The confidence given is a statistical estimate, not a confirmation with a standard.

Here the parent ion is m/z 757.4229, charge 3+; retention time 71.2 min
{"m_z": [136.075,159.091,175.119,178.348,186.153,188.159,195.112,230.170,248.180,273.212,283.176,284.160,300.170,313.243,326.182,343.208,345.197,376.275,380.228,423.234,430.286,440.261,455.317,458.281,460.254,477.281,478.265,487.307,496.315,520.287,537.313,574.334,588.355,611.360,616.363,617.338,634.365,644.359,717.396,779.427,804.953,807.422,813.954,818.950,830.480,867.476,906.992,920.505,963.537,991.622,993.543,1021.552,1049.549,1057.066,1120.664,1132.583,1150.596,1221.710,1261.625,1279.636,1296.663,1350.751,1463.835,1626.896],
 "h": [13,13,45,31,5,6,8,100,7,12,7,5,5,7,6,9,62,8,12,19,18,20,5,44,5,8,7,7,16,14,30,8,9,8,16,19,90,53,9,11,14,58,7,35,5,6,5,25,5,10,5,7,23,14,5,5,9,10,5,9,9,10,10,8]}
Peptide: [TMT6plex]-DLWYLETEK[TMT6plex]PPPPAR
Estimated probability: 99%
Molecular formula: C101[13C]8H166N22[15N]2O28
Calculated monoisotopic mass: 2269.2512 Da
Intensity explained: 85%
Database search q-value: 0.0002
Measured neutral mass: 2269.247 Da
What each peak is: 175.119: y1; 343.208: y3; 440.261: y4; 537.313: y5; 634.365: y6; 991.622: y7; 496.315: y7++; 1120.664: y8; 1221.710: y9; 611.360: y9++; 1350.751: y10; 1463.835: y11; 1626.896: y12; 813.954: y12++; 906.992: y13++; 963.537: y14++; 345.197: b1; 458.281: b2; 644.359: b3; 807.422: b4; 920.505: b5; 1049.549: b6; 1150.596: b7; 1279.636: b8; 818.950: b9++; 867.476: b10++; 326.182: y3-NH3; 423.234: y4-NH3; 520.287: y5-NH3; 617.338: y6-NH3; 804.953: y12-H2O++; 1132.583: b7-H2O; 1261.625: b8-H2O; 430.286: a2; 616.363: a3; 779.427: a4; 1021.552: a6; 195.112: int(PP); 300.170: int(LW); 455.317: int(K[TMT6plex]P); 460.254: int(PPPPA); 487.307: int(EK[TMT6plex]); 588.355: int(TEK[TMT6plex]); 717.396: int(ETEK[TMT6plex]); 136.075: immonium Y; 159.091: immonium W; 230.170: cleaved tag

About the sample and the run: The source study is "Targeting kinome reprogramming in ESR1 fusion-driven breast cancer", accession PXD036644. Species in the dataset: Homo sapiens and Mus musculus. Sample details: material: patient-derived xenograft tumor; clinical group: ER-positive breast cancer; fraction: 04. Enzymatic digestion was performed using trypsin. Fragmentation was carried out by HCD, with LTQ Orbitrap as the instrument.